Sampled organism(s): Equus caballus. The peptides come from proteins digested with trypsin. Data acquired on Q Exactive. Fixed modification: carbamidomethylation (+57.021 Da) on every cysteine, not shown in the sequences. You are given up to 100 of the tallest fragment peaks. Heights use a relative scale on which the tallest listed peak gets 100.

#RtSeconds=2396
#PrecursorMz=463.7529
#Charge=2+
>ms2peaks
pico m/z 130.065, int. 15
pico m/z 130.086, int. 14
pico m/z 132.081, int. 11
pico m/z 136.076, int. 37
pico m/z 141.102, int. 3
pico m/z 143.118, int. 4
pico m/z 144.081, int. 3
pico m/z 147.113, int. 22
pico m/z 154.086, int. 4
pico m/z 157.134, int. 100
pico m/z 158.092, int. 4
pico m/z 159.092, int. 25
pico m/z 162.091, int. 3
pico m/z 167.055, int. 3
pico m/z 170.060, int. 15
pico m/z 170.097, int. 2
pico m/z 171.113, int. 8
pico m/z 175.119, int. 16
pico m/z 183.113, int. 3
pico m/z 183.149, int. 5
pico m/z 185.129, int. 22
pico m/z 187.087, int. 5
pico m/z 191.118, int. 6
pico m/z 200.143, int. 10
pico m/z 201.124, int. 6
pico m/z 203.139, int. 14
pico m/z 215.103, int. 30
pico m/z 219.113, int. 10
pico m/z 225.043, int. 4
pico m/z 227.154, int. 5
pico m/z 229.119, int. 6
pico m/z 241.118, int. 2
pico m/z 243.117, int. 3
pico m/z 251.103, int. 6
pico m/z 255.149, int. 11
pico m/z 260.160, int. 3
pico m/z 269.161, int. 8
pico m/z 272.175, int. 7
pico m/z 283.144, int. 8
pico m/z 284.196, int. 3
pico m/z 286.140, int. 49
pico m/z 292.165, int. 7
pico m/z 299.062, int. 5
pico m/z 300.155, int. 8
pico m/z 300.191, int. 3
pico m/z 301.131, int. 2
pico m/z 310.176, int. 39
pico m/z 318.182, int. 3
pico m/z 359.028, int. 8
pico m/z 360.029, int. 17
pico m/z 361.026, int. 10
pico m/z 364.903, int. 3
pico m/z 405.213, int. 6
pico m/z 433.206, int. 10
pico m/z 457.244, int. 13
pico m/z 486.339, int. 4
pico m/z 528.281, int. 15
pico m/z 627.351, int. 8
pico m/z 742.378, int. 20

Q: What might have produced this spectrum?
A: ALDVAFYK - almost certain

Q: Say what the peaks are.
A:
ion	m/z
y1	147.11
y2	310.18
y3	457.24
y4	528.28
y5	627.35
y6	742.38
b2	185.13
b3	300.16
y1-NH3	130.09
y2-H2O	292.17
a2	157.13
VA-CO internal	143.12
VA internal	171.11
AF-CO internal	191.12
LD-CO internal	201.12
DV internal	215.10
AF internal	219.11
LD internal	229.12
DVA internal	286.14
VAF internal	318.18
DVAF internal	433.21
imm. Y	136.08

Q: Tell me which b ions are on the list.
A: b2 and b3.

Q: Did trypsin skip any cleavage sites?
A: No.

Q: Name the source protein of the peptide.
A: RNA-binding protein RO60 (RO60, A0A9L0RQ58), residues 372 to 379; number of other genes with the same peptide: 1.